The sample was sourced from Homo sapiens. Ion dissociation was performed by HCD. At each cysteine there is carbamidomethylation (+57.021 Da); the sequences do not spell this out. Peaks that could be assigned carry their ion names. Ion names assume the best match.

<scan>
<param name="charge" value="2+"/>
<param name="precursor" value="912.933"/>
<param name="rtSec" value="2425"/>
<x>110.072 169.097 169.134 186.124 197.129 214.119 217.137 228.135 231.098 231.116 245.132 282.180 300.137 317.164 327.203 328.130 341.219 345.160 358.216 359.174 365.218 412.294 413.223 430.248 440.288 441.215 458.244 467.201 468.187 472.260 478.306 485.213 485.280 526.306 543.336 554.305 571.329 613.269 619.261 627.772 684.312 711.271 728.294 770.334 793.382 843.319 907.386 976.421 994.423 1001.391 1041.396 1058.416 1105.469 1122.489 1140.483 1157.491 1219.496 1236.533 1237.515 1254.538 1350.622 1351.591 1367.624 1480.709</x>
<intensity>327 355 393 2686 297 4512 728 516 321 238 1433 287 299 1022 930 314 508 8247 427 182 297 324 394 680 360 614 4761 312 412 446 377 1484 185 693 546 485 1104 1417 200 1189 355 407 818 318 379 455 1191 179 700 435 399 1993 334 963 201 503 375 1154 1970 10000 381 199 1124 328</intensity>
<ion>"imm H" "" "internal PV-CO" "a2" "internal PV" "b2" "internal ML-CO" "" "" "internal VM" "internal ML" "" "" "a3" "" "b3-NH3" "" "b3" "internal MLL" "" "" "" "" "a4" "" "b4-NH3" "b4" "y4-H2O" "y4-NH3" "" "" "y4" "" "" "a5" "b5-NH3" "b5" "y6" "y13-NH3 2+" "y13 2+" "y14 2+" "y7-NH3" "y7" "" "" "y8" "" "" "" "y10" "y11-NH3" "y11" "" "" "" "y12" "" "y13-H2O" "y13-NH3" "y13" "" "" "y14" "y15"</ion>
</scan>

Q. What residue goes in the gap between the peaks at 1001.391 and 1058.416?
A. Observed 57.025, residue mass 57.021, matched to glycine (G).

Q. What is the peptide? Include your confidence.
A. NVMLLPVGSADDGAHSQN 99%

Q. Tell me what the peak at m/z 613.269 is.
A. m/z 613.269, ion y6, the last 6 residues (GAHSQN), charge 1+.

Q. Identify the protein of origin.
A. Cytosolic non-specific dipeptidase (CNDP2, Q96KP4), residues 431 to 448.